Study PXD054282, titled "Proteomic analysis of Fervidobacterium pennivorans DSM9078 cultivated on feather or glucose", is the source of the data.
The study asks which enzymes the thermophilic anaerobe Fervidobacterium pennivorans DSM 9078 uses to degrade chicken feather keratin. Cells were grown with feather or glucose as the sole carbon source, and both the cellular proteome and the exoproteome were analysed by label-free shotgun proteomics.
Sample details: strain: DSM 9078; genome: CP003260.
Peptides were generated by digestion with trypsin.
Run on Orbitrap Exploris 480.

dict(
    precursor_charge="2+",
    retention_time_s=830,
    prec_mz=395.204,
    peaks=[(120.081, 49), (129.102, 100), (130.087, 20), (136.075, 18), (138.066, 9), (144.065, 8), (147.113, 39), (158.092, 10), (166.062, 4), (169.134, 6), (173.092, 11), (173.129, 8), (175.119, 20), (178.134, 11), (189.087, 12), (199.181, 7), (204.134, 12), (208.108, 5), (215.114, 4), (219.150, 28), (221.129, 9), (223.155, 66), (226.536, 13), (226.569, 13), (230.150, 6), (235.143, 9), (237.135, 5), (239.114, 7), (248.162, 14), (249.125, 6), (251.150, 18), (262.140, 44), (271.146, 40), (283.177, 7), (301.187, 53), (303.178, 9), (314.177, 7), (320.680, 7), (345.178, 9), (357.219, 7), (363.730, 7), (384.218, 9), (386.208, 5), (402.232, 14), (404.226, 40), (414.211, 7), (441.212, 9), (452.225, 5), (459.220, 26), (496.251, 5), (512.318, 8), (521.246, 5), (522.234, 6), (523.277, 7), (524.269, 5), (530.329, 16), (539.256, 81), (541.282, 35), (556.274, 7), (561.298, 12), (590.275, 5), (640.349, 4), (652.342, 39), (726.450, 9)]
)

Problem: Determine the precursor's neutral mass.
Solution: It comes to 788.393 Da, via (m/z − 1.00728) × 2.

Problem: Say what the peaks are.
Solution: 175.119 = y1+ +R, 539.256 = y5+, 652.342 = y6+ +I, 251.150 = b2+ +HI, 452.225 = b5+ +SGG, 158.092 = y1-NH3+, 521.246 = y5-H2O+, 522.234 = y5-NH3+, 223.155 = a2+, 136.075 = immonium Y

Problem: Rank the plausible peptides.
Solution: HISGGYR
Posterior probability: 95%
Further peaks fit a co-eluting peptide: DTKNPVKTPGK [z=3] - 147.113 = y1+, 204.134 = y2+, 301.187 = y3+, 345.178 = b3+, 402.232 = y4+, 459.220 = b4+, 530.329 = y5+, 556.274 = b5+, 726.450 = y7+